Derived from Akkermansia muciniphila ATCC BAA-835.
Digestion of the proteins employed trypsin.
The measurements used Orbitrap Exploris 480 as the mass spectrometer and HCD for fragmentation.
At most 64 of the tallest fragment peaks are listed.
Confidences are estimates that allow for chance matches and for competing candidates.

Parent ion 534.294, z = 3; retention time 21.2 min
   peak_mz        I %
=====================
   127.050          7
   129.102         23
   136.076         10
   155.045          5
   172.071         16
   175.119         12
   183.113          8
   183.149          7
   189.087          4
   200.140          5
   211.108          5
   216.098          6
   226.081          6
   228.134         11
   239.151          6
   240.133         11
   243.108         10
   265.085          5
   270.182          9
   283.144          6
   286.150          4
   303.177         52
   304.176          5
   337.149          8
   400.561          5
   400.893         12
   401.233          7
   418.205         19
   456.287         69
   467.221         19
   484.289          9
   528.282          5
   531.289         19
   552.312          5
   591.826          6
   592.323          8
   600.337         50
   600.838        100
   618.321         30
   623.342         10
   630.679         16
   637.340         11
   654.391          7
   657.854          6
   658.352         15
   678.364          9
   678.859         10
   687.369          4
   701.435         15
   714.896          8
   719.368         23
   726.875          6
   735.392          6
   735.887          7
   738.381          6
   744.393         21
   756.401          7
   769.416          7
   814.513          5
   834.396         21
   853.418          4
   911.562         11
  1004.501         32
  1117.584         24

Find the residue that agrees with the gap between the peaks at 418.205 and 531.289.
It works out to 113.084, which fits leucine or isoleucine (L/I) (residue mass 113.084).

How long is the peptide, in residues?
Number of residues: 14.

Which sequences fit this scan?
INQKLGLDTSLDQR (99%)

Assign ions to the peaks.
175.119 is y_1, 200.140 is a_2, 211.108 is b_2-NH3, 228.134 is b_2, 286.150 is y_2-NH3, 303.177 is y_2, 418.205 is y_3, 484.289 is b_4, 531.289 is y_4, 618.321 is y_5, 623.342 is y_11 2+, 654.391 is b_6, 678.364 is y_12-H2O 2+, 678.859 is y_12-NH3 2+, 687.369 is y_12 2+, 719.368 is y_6, 735.392 is y_13-H2O 2+, 735.887 is y_13-NH3 2+, 744.393 is y_13 2+, 834.396 is y_7, 1004.501 is y_9, 1117.584 is y_10